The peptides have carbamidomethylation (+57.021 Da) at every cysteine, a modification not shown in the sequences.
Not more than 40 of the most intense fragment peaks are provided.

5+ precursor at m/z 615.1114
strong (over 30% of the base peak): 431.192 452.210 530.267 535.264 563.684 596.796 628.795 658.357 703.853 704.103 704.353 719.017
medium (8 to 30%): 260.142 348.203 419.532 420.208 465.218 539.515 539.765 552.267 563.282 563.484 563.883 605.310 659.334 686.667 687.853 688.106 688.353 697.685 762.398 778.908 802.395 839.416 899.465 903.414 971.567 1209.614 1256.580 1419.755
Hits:
1) MKPGFEVKPPELDPLHPAANPM[+15.9949]EHFAR - highly likely
Elemental formula: C139H211N37O38S2; Monoisotopic mass: 3070.5157 Da; Explained intensity: 52%; Protein: Arginine-glutamic acid dipeptide repeats protein (RERE, Q9P2R6); Taxon: Homo sapiens; Measured neutral mass: 3070.521 Da; Stretches of unproven order: M1-K2, P3-K8, P10-D13, P14-L15, P17-N20, P21-R27
Fragment annotation: 628.795 = y11(2+), 719.017 = y19(3+), 452.210 = y7(2+), 596.796 = y11-64(2+), 535.264 = y14(3+), 563.684 = y25(5+) 2nd isotope, 658.357 = int PGFEVK, 431.192 = int PGFE, 552.267 = int PPELD, 903.414 = y7, 260.142 = b2, 419.532 = y11(3+), 802.395 = y14(2+), 465.218 = y12(3+), 563.282 = y25(5+), 1256.580 = y11, 563.484 = y25(5+) isotope, 839.416 = y7-64, 686.667 = y18(3+), 420.208 = y7-64(2+), 348.203 = int PLH, 563.883 = y25(5+) 3rd isotope

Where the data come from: This one is from Homo sapiens. Digestion protease: trypsin. Fragmentation by HCD.